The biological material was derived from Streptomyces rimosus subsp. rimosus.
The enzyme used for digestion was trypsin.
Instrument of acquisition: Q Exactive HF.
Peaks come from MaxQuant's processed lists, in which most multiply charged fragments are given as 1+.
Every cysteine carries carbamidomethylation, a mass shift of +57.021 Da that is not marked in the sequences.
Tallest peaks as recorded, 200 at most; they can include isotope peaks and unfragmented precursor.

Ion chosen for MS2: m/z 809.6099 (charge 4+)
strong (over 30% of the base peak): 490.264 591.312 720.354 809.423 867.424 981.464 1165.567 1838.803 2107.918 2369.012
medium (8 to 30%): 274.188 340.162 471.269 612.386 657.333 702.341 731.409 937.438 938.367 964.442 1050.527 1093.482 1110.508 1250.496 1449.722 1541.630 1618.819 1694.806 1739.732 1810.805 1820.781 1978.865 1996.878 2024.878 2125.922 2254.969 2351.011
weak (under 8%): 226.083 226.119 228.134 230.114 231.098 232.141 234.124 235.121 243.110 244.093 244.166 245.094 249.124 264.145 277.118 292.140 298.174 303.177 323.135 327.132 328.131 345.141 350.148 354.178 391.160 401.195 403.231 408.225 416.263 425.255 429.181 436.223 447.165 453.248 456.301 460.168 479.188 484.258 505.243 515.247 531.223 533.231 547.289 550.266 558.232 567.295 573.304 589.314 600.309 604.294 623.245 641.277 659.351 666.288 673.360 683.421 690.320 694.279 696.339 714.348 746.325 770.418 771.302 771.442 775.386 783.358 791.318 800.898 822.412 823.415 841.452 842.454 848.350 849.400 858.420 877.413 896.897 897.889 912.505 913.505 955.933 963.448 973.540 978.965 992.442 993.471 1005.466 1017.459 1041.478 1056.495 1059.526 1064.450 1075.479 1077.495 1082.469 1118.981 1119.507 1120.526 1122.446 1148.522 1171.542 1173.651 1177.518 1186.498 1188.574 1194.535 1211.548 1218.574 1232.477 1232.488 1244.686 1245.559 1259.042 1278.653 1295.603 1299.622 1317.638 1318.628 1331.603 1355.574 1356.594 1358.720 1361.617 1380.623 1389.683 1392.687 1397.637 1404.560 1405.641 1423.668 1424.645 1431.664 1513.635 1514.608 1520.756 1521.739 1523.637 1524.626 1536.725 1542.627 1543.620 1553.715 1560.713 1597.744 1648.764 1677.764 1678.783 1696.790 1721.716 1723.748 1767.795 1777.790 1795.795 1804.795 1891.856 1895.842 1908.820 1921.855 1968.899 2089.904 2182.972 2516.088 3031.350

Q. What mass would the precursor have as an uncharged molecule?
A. That works out to 3234.410 Da: (m/z − 1.00728) × 4.

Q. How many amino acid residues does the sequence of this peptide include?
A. Residue count: 29.

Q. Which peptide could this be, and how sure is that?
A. {"ADGDTPHDEPSQPGHPTVWTENFETSEVR": "99%"}

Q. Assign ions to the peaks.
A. 226.083 b3-18, 226.119 internal QP, 231.098 internal TE, 235.121 internal PH, 244.093 b3, 249.124 internal FE-28, 274.188 y2, 277.118 internal FE, 292.140 internal PGH, 298.174 internal PTV, 327.132 internal TEN-18, 345.141 internal TEN, 350.148 internal PHD, 391.160 internal ENF, 403.231 y3, 460.168 b5, 479.188 internal PHDE, 484.258 internal PTVW, 490.264 y4, 531.223 internal WTEN, 573.304 y5-18, 589.314 internal PGHPTV, 591.312 y5, 666.288 a7, 690.320 y11-18^2, 694.279 b7, 702.341 y6-18, 714.348 internal PTVWTE, 720.354 y6, 867.424 y7, 963.448 y8-18, 964.442 y8-17, 981.464 y8, 993.471 y17^2, 1093.482 y9-17, 1110.508 y9, 1118.981 b21-18^2, 1122.446 b11, 1194.535 y10-17, 1211.548 y10, 1232.477 b12-18, 1250.496 b12, 1331.603 y23-17^2, 1397.637 y11, 1404.560 b14, 1513.635 a15, 1541.630 b15, 1542.627 b15 isotope, 1543.620 b15 2nd isotope, 1597.744 y13, 1694.806 y14, 1721.716 b17-18, 1739.732 b17, 1810.805 a18, 1820.781 b18-18, 1838.803 b18, 1968.899 y17-17, 1996.878 a19, 2024.878 b19, 2107.918 b20-18, 2125.922 b20, 2254.969 b21, 2351.011 b22-18, 2369.012 b22, 2516.088 b23, 3031.350 y27-18